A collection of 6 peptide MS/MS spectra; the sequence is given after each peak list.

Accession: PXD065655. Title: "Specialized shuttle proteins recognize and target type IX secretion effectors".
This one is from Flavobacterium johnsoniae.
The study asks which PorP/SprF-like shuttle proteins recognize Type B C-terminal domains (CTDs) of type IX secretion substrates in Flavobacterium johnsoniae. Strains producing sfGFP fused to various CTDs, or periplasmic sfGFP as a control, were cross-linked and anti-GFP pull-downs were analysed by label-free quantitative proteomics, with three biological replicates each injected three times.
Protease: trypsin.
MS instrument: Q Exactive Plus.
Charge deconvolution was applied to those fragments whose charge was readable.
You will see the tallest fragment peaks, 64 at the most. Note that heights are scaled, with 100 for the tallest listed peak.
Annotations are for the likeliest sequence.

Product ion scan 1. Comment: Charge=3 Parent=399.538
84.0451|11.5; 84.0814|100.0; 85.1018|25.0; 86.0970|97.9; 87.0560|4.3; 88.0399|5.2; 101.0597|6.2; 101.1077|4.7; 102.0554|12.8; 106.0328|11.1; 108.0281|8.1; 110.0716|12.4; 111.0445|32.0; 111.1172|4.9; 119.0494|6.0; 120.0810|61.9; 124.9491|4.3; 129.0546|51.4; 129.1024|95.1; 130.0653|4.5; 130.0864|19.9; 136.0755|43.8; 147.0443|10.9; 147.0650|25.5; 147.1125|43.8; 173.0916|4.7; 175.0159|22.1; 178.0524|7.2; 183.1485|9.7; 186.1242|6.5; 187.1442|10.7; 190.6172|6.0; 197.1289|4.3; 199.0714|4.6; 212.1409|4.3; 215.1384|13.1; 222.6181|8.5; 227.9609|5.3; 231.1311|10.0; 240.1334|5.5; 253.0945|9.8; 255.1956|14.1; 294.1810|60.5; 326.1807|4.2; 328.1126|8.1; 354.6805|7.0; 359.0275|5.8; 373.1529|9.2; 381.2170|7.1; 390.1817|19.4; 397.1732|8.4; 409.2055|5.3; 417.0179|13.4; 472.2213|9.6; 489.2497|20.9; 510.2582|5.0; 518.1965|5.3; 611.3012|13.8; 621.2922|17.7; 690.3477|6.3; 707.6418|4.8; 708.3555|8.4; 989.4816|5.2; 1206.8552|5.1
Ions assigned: y1+ at 147.1125, y2+ at 294.1810, y3+ at 409.2055, y4+ at 510.2582, y5+ at 611.3012, y6+ at 708.3555, y6++ at 354.6805, b3+ at 390.1817, b4+ at 489.2497, y1-H2O+ at 129.1024, y1-NH3+ at 130.0864, y6-H2O+ at 690.3477, b2-CH4SO+ at 212.1409, b3-CH4SO+ at 326.1807, b3-NH3+ at 373.1529, b4-NH3+ at 472.2213, a1+ at 101.1077, imm K-NH3 at 84.0814, imm N at 87.0560, imm D at 88.0399, imm F at 120.0810
Candidate sequences:
1. KM[+15.9949]NVPTTDFK: 99%
Monoisotopic mass: 1195.5907 Da
Matched intensity: 46%
Cleavages seen: 7 of 9
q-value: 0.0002

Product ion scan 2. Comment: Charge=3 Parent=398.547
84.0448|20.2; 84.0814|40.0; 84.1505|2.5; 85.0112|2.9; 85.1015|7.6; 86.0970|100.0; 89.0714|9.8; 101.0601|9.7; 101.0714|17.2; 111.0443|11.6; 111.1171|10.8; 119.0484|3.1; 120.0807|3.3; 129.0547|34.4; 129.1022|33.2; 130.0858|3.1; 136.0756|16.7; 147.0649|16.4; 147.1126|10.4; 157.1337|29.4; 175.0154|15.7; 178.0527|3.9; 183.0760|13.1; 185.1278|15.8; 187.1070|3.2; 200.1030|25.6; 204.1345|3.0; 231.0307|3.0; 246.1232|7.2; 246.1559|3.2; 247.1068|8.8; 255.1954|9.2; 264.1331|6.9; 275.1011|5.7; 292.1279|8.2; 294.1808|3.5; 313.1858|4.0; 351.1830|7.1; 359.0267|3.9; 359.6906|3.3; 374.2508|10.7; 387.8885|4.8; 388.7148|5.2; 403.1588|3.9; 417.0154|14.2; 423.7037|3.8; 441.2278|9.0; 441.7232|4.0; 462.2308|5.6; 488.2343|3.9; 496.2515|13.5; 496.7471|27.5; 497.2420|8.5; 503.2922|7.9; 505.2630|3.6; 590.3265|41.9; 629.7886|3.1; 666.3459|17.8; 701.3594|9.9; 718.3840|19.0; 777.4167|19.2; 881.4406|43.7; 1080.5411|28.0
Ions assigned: y1+ at 147.1126, y3+ at 374.2508, y4+ at 503.2922, y5+ at 590.3265, y6+ at 718.3840, y6++ at 359.6906, y7+ at 881.4406, y7++ at 441.2278, y8++ at 505.2630, y9+ at 1080.5411, b2+ at 185.1278, b3+ at 313.1858, y1-H2O+ at 129.1022, y1-NH3+ at 130.0858, y6-NH3+ at 701.3594, y6-NH3++ at 351.1830, y8-H2O++ at 496.2515, y8-NH3++ at 496.7471, a2+ at 157.1337, internal-AQ at 200.1030, internal-QY-CO at 264.1331, internal-QY at 292.1279, imm E-H2O at 84.0448, imm K-NH3 at 84.0814, imm L/I at 86.0970, imm Q at 101.0714, imm Y at 136.0756
Candidate sequences:
1. LAQYQSEARK: 99%
Monoisotopic mass: 1192.6200 Da
Matched intensity: 66%
Cleavages seen: 8 of 9
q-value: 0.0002

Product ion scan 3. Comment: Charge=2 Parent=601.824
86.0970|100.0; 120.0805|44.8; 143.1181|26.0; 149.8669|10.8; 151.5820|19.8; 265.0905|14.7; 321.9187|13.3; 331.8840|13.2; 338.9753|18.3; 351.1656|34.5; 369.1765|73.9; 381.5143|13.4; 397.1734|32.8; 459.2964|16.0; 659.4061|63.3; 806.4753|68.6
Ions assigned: y4+ at 459.2964, y6+ at 659.4061, y7+ at 806.4753, b4+ at 397.1734, a4+ at 369.1765, imm L/I at 86.0970, imm F at 120.0805
Candidate sequences:
1. [-17.0265]-QDGIFSLAQIK: 90%
Monoisotopic mass: 1201.6343 Da
Matched intensity: 71%
Cleavages seen: 3 of 10
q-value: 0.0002

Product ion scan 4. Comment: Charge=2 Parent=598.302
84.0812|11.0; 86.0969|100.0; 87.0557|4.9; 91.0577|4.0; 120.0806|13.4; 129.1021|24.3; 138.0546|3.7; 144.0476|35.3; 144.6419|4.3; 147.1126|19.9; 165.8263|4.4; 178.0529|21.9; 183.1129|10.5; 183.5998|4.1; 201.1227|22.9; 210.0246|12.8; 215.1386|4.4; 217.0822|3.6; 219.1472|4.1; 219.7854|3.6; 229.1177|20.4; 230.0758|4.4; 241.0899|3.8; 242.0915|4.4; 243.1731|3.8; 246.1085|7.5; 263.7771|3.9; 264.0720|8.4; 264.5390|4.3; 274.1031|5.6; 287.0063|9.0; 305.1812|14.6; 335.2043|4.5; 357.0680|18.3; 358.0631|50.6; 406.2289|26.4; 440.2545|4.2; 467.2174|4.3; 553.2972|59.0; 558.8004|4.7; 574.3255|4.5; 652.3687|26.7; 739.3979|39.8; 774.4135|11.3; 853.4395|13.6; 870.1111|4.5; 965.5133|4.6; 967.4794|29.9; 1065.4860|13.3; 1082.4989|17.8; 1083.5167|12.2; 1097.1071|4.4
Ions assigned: y1+ at 147.1126, y3+ at 305.1812, y4+ at 406.2289, y5+ at 553.2972, y6+ at 652.3687, y7+ at 739.3979, y8+ at 853.4395, y9+ at 967.4794, b2+ at 229.1177, y1-H2O+ at 129.1021, y10-NH3+ at 1065.4860, a2+ at 201.1227, internal-DN at 230.0758, imm K-NH3 at 84.0812, imm L/I at 86.0969, imm N at 87.0557, imm F at 120.0806
Candidate sequences:
1. LDNNSVFTGTK: 99%
Monoisotopic mass: 1194.5881 Da
Matched intensity: 59%
Cleavages seen: 8 of 10
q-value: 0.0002

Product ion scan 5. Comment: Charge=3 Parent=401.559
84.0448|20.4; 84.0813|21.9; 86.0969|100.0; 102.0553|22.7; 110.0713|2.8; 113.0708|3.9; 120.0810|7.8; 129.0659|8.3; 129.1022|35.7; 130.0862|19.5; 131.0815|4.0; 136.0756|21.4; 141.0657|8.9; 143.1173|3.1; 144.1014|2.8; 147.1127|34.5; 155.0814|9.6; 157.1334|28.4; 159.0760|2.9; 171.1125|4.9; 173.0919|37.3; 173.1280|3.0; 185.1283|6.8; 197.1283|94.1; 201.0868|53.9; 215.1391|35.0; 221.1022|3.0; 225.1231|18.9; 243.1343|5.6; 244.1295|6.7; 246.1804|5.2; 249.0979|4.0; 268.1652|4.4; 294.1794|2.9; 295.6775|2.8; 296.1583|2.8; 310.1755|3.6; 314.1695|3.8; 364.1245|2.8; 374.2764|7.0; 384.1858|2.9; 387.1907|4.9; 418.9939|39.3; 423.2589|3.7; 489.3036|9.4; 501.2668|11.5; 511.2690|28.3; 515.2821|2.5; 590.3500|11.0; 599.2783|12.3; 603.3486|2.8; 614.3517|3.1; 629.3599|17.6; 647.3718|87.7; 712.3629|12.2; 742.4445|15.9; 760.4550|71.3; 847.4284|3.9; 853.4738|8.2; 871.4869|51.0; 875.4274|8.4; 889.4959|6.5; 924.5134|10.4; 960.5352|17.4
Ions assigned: y1+ at 147.1127, y2+ at 246.1804, y3+ at 374.2764, y4+ at 489.3036, y5+ at 590.3500, y5++ at 295.6775, y6+ at 647.3718, y7+ at 760.4550, y8+ at 889.4959, y9+ at 960.5352, b2+ at 243.1343, b3+ at 314.1695, y1-H2O+ at 129.1022, y1-NH3+ at 130.0862, y6-H2O+ at 629.3599, y7-H2O+ at 742.4445, y8-H2O+ at 871.4869, b2-H2O+ at 225.1231, b3-H2O+ at 296.1583, a1+ at 102.0553, a2+ at 215.1391, internal-GT-CO at 131.0815, internal-GT-H2O at 141.0657, internal-LG-CO at 143.1173, internal-LA-CO at 157.1334, internal-GT at 159.0760, internal-LG at 171.1125, internal-AE-CO at 173.0919, internal-LA at 185.1283, internal-AE at 201.0868, internal-DK at 244.1295, imm E-H2O at 84.0448, imm K-NH3 at 84.0813, imm L/I at 86.0969
Candidate sequences:
1. ELAELGTDKVK: 99%
Monoisotopic mass: 1201.6554 Da
Matched intensity: 70%
Cleavages seen: 9 of 10
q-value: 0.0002

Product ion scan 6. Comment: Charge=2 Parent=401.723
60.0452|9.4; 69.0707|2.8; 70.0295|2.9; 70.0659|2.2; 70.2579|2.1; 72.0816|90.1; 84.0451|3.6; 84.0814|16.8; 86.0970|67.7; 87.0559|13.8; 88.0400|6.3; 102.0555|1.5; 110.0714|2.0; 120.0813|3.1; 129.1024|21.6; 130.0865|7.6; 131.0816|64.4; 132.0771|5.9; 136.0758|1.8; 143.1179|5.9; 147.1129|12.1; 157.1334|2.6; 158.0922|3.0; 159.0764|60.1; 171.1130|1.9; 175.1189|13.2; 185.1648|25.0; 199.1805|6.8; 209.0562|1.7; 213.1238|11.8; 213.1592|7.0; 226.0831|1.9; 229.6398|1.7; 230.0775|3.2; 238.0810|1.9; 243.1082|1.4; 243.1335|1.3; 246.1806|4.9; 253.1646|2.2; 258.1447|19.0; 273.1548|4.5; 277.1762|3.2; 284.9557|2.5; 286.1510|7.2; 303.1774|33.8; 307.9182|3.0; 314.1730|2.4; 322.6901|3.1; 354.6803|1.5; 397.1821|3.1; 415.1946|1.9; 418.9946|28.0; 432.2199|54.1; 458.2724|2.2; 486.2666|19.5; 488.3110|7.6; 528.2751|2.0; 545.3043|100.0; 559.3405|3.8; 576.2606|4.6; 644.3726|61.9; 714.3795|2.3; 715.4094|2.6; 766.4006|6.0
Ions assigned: y1+ at 175.1189, y2+ at 303.1774, y3+ at 432.2199, y4+ at 545.3043, y4++ at 273.1548, y5+ at 644.3726, y5++ at 322.6901, y6+ at 715.4094, b2+ at 159.0764, b3+ at 258.1447, y1-NH3+ at 158.0922, y2-NH3+ at 286.1510, y3-NH3+ at 415.1946, y4-NH3+ at 528.2751, y5-NH3++ at 314.1730, a1+ at 60.0452, a2+ at 131.0816, internal-AV-CO at 143.1179, internal-AV at 171.1130, internal-VI-CO at 185.1648, internal-VI at 213.1592, internal-IE at 243.1335, imm V at 72.0816, imm E-H2O at 84.0451, imm L/I at 86.0970, imm E at 102.0555
Candidate sequences:
1. SAVIEQR: 99%
Monoisotopic mass: 801.4345 Da
Matched intensity: 74%
Cleavages seen: 6 of 6
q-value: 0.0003